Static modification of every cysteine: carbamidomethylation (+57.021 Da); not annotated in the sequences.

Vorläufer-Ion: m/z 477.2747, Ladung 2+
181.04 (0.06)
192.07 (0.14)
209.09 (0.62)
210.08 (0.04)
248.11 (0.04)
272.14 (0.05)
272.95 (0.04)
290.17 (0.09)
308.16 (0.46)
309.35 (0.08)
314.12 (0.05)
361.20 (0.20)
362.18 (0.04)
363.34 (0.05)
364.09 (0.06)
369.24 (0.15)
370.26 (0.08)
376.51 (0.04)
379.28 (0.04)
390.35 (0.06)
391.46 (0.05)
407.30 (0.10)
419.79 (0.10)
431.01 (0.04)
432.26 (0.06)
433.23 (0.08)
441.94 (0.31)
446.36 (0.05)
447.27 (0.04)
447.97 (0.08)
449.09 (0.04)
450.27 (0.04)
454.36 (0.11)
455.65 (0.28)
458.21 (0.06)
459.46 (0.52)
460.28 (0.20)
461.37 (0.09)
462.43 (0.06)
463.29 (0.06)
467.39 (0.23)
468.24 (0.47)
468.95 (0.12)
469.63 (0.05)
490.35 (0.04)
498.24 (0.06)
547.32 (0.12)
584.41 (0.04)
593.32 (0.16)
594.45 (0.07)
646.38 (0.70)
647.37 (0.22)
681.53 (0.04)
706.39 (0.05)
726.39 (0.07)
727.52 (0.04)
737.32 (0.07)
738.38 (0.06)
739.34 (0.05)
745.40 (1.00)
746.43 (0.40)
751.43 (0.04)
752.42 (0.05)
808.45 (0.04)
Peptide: AHVVADITK
Confidence: 99%
Chemical formula: C42H72N12O13; Monoisotopic mass: 952.5342 Da; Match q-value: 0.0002; Protein's organism: Myxococcus xanthus; Order not fixed by the main ion series: A5-D6, T8-K9
Peak assignments: {"745.40": "y7", "646.38": "y6", "209.09": "b2", "468.24": "precursor-H2O²⁺", "308.16": "b3", "746.43": "y7+i", "441.94": "y8²⁺", "647.37": "y6+i", "361.20": "y3", "593.32": "b6", "192.07": "b2-NH3", "547.32": "y5", "407.30": "b4", "290.17": "b3-H2O", "594.45": "b6+i", "181.04": "a2", "458.21": "y4-H2O", "706.39": "b7", "450.27": "a5", "362.18": "y3+i", "248.11": "y2", "379.28": "a4"}

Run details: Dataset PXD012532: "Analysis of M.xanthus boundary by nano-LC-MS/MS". Sampled organism(s): Myxococcus xanthus DK 1622. Colony cells at interaction zone scraped from CTT agar, sonicated in PBS, reduced/alkylated, filter desalted, trypsin in-solution digest, ZipTip C18; nano-LC C18 (Reprosil) 120 min gradient, LTQ Orbitrap Velos Pro, DDA top10 CID. Experimental condition: strain: DK1622; material: colony cells from interaction zone; medium: CTT agar (1.5%); pairing: wild type with wild type (non-boundary); genotype: wild type. Proteins were digested with trypsin. Acquisition: CID on LTQ Orbitrap Velos. MS2 resolution: low (0.5 m/z tolerance).